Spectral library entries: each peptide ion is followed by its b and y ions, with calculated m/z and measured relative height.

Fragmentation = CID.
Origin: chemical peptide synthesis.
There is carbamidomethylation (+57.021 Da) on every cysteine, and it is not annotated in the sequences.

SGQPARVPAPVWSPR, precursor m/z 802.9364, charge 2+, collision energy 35
272.172;3.0 y2, 273.119;1.8 b3, 359.204;3.2 y3, 370.172;1.2 b4,
397.219;1.0 b8^2, 441.209;2.6 b5, 455.251;1.5 y8^2, 481.264;1.7 b10^2,
545.283;5.0 y4, 582.835;2.0 y10^2, 597.310;16.2 b6, 618.354;3.0 y11^2,
623.838;4.8 b12^2, 644.352;5.7 y5, 666.880;19.6 y12^2, 667.354;19.6 b13^2,
696.379;12.5 b7, 715.881;1.9 b14^2, 741.404;14.1 y6, 759.420;10.5 y14^2,
812.441;2.5 y7, 864.469;14.9 b9, 909.494;100.0 y8, 961.521;2.1 b10,
1008.562;32.7 y9, 1060.590;20.1 b11, 1164.664;0.7 y10, 1235.701;0.4 y11,
1246.669;20.3 b12, 1332.754;1.5 y12, 1333.701;20.0 b13, 1430.754;3.3 b14

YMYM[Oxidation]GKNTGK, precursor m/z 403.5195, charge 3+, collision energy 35
147.113;1.0 y1, 153.095;0.1 y3^2, 204.134;0.2 y2, 210.116;0.2 y4^2,
274.164;0.1 y5^2, 295.111;6.8 b2, 302.674;0.3 y6^2, 305.182;0.2 y3,
376.192;7.7 y7^2, 419.225;0.7 y4, 452.688;0.2 b7^2, 457.724;100.0 y8^2,
458.174;100.0 b3, 503.212;0.6 b8^2, 523.244;28.4 y9^2, 531.723;1.7 b9^2,
547.320;0.6 y5, 604.341;1.1 y6, 605.210;0.7 b4, 662.231;0.1 b5,
751.377;0.2 y7, 790.326;0.1 b6, 914.440;0.1 y8

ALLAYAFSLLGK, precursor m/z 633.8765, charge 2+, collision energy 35
185.128;5.2 b2, 204.134;20.8 y2, 298.213;23.5 b3, 317.218;31.2 y3,
368.224;0.6 y7^2, 369.250;25.0 b4, 430.302;52.6 y4, 449.755;3.0 y8^2,
485.274;2.3 y9^2, 517.334;31.6 y5, 532.313;28.4 b5, 541.816;58.7 y10^2,
598.358;7.6 y11^2, 603.350;49.0 b6, 664.403;55.1 y6, 735.440;57.7 y7,
750.419;20.9 b7, 837.451;38.6 b8, 898.503;100.0 y8, 950.535;36.1 b9,
969.540;54.2 y9, 1063.619;63.9 b10, 1082.625;29.1 y10, 1120.640;7.0 b11

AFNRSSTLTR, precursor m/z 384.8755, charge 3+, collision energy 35
175.119;1.8 y1, 195.129;1.8 y3^2, 219.113;12.3 b2, 245.653;5.3 y4^2,
276.167;9.7 y2, 288.648;2.6 b5^2, 289.169;2.6 y5^2, 332.164;6.1 b6^2,
332.685;6.1 y6^2, 333.156;0.6 b3, 389.251;2.3 y3, 410.735;3.0 y7^2,
439.230;6.3 b8^2, 467.757;100.0 y8^2, 489.257;1.2 b4, 490.298;12.0 y4,
541.291;11.8 y9^2, 576.289;1.1 b5, 577.330;2.2 y5, 663.321;1.8 b6,
664.362;2.0 y6, 764.369;0.8 b7, 877.453;0.1 b8

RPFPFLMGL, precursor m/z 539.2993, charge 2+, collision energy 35
189.123;36.5 y2, 249.645;0.8 b4^2, 254.161;32.3 b2, 320.164;34.8 y3,
379.721;10.6 b6^2, 401.230;17.1 b3, 433.248;8.8 y4, 445.241;42.4 b7^2,
473.752;95.8 b8^2, 498.282;1.6 b4, 580.316;1.3 y5, 645.351;14.7 b5,
677.369;16.6 y6, 758.435;87.2 b6, 824.438;31.3 y7, 889.475;100.0 b7,
946.497;27.1 b8

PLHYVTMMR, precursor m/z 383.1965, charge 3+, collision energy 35
174.605;0.7 b3^2, 175.119;1.8 y1, 211.144;0.8 b2, 219.104;2.8 y3^2,
256.137;6.7 b4^2, 269.627;10.0 y4^2, 305.671;62.3 b5^2, 319.162;1.7 y5^2,
348.203;13.8 b3, 356.195;13.3 b6^2, 400.693;3.9 y6^2, 421.715;1.5 b7^2,
437.200;22.9 y3, 469.223;4.8 y7^2, 487.235;0.8 b8^2, 511.266;24.3 b4,
525.765;11.9 y8^2, 538.248;100.0 y4, 610.335;7.3 b5, 637.316;4.3 y5,
711.382;2.1 b6, 800.379;0.8 y6, 842.423;0.2 b7

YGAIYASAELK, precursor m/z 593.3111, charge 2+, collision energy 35
221.092;13.0 b2, 260.197;2.9 y2, 274.158;0.1 y5^2, 292.129;28.0 b3,
389.239;2.2 y3, 391.208;0.3 y7^2, 405.213;19.8 b4, 447.750;0.7 y8^2,
460.277;5.1 y4, 483.269;1.5 y9^2, 511.779;0.2 y10^2, 547.309;13.3 y5,
568.277;13.0 b5, 618.346;30.5 y6, 639.314;6.5 b6, 726.346;1.7 b7,
781.409;100.0 y7, 797.383;1.7 b8, 894.493;24.8 y8, 926.425;4.1 b9,
965.530;9.4 y9, 1022.552;4.1 y10, 1039.510;3.6 b10

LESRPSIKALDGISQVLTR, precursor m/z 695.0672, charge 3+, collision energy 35
243.134;6.1 b2, 276.167;5.8 y2, 292.164;2.9 b5^2, 330.166;2.4 b3,
352.208;1.5 y6^2, 389.251;12.1 y3, 392.222;6.2 b7^2, 437.261;5.1 y8^2,
456.269;16.2 b8^2, 486.267;8.4 b4, 488.319;13.1 y4, 491.788;37.9 b9^2,
548.330;32.1 b10^2, 551.317;11.0 y10^2, 583.320;14.5 b5, 605.843;100.0 b11^2,
616.378;23.3 y5, 634.354;24.4 b12^2, 670.352;38.7 b6, 703.410;50.7 y6,
707.425;6.9 y13^2, 734.412;20.6 b14^2, 750.941;14.4 y14^2, 783.436;53.6 b7,
798.441;27.7 b15^2, 799.467;15.7 y15^2, 816.494;21.7 y7, 847.975;25.1 b16^2,
873.515;87.0 y8, 877.518;22.1 y16^2, 904.517;30.9 b17^2, 911.531;46.7 b8,
955.041;18.5 b18^2, 982.568;8.5 b9, 985.555;12.0 y18^2, 988.542;38.0 y9,
1095.652;4.2 b10, 1101.626;15.6 y10, 1172.663;9.2 y11, 1210.679;3.1 b11,
1267.700;1.0 b12, 1380.785;0.5 b13, 1467.817;0.2 b14

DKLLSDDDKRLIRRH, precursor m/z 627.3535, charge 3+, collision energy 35
244.129;10.8 b2, 279.168;0.9 b5^2, 312.178;4.3 y2, 347.727;0.1 y5^2,
357.213;19.0 b3, 394.195;0.2 b7^2, 468.279;1.6 y3, 470.297;37.1 b4,
489.825;90.6 y7^2, 547.339;75.7 y8^2, 557.329;8.2 b5, 604.852;100.0 y9^2,
650.349;0.5 b11^2, 662.366;7.5 y10^2, 672.356;31.9 b6, 694.447;12.0 y5,
705.882;51.2 y11^2, 706.891;7.6 b12^2, 762.424;51.2 y12^2, 784.941;8.4 b13^2,
787.383;18.9 b7, 818.966;63.9 y13^2, 850.548;1.4 y6, 862.992;63.3 b14^2,
883.013;1.0 y14^2, 902.410;28.5 b8, 978.643;1.2 y7, 1030.505;0.9 b9,
1299.690;0.2 b11, 1412.774;0.2 b12